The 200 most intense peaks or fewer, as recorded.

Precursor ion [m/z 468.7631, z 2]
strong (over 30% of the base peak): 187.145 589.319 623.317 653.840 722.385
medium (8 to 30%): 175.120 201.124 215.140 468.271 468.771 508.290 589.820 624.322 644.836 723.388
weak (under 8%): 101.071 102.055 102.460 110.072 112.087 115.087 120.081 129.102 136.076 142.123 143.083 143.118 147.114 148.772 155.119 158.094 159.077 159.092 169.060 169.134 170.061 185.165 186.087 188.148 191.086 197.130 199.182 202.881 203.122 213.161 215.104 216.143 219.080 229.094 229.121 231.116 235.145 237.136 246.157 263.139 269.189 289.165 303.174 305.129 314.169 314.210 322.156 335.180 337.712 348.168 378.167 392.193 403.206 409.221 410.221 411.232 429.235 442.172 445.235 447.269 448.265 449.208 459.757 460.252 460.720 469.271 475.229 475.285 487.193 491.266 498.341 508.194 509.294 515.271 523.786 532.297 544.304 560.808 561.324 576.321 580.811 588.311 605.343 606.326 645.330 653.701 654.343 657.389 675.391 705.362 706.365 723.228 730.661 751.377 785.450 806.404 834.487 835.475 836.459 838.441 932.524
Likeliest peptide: TIVDVYAR (0.99)
Mods: none
Molecular formula: C42H69N11O13
Calculated mass: 935.5076 Da
Error: +4.3 ppm
Share of listed intensity explained: 58%
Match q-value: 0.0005
Specificity: one end was not made by the enzyme
Ion assignments: 187.145 a(2), 722.385 y(6), 623.317 y(5), 508.290 y(4), 723.388 y(6) M+1, 215.140 b(2), 175.120 y(1), 624.322 y(5) M+1, 409.221 y(3), 188.148 a(2) M+1, 509.294 y(4) M+1, 136.076 imm. Y, 705.362 y(6)-NH3, 835.475 y(7), 185.165 int(IV-CO), 392.193 y(3)-NH3, 235.145 int(VY-CO), 215.104 int(VD), 246.157 y(2), 112.087 imm. R-NH3, 216.143 b(2) M+1, 459.757 precursor-H2O²⁺, 263.139 int(VY), 197.130 b(2)-H2O, 213.161 int(IV), 706.365 y(6)-NH3 M+1, 429.235 b(4), 314.210 b(3), 410.221 y(3) M+1, 449.208 int(DVYA), 460.252 precursor-NH3²⁺, 378.167 int(DVY), 491.266 y(4)-NH3, 158.094 y(1)-NH3

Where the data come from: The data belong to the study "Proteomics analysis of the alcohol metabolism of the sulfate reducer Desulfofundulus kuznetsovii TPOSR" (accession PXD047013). Sample species: Desulfofundulus sp. TPOSR. Sample details: strain: TPOSR (DSM 110707); genome: GCF_011393055.1; material: cells; treatment: lactate (20 mM) as electron donor; time: mid-exponential phase. The proteins had been digested by trypsin. MS/MS on Orbitrap Exploris 480, fragmentation by HCD.